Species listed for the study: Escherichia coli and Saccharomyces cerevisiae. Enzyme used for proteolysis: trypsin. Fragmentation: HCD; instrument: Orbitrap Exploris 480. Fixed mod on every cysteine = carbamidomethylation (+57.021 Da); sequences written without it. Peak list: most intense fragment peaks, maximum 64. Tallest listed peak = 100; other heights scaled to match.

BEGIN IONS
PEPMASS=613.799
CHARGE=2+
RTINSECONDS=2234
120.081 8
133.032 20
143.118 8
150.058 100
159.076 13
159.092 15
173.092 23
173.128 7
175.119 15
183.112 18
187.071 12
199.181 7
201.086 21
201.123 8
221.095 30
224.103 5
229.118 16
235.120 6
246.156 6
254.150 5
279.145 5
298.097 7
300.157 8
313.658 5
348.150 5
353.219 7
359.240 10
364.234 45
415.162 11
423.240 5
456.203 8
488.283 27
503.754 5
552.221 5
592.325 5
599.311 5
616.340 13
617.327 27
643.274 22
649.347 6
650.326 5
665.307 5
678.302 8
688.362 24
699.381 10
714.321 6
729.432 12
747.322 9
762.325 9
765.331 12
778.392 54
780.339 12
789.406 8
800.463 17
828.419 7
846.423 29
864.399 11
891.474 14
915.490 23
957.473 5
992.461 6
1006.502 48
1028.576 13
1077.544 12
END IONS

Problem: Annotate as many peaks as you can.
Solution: 150.058 = y_1 +M, 221.095 = y_2 +A, 364.234 = b_3 +IIH, 592.325 = b_5 +PM, 649.347 = b_6 +G, 778.392 = b_7 +E, 891.474 = b_8 +I, 1006.502 = b_9 +D, 503.754 = b_9^2, 1077.544 = b_10 +A, 199.181 = a_2, 300.157 = int(GEI), 415.162 = int(PMGE), 643.274 = int(PMGEID)

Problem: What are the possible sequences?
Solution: IIHPMGEIDAM
Confidence in the match: very high, 99%

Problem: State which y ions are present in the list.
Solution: y1 and y2.